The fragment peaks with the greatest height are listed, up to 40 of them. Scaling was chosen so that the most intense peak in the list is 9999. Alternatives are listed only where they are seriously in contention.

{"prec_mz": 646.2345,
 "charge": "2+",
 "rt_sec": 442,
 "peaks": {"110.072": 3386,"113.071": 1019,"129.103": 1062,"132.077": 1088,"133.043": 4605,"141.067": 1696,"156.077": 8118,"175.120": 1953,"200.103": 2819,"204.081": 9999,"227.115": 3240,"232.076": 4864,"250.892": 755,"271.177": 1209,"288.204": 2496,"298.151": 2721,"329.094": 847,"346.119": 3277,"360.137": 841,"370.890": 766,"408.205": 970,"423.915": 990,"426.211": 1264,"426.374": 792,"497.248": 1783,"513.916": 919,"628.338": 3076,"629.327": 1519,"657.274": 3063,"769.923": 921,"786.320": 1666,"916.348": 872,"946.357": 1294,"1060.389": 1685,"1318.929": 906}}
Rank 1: C[Carbamidomethyl]ANC[Carbamidomethyl]EC[Carbamidomethyl]AQAAH
Certainty: confident, 99%
Molecular formula: C47H74N18O19S3 | Error: +0.4 ppm | Share of listed intensity explained: 71% | Bond coverage: 9 of 10 | Observed mass: 1290.454 Da
Identified fragments:
  156.077 y1
  227.115 y2
  298.151 y3
  426.211 y4
  497.248 y5
  657.274 y6
  786.320 y7
  946.357 y8
  1060.389 y9
  232.076 b2
  346.119 b3
  329.094 b3-NH3
  133.043 a1
  204.081 a2
  200.103 internal-AQ
  360.137 internal-C[Carbamidomethyl]AQ
  110.072 Imm-H

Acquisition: The peptides come from proteins digested with trypsin. Ion dissociation was performed by HCD.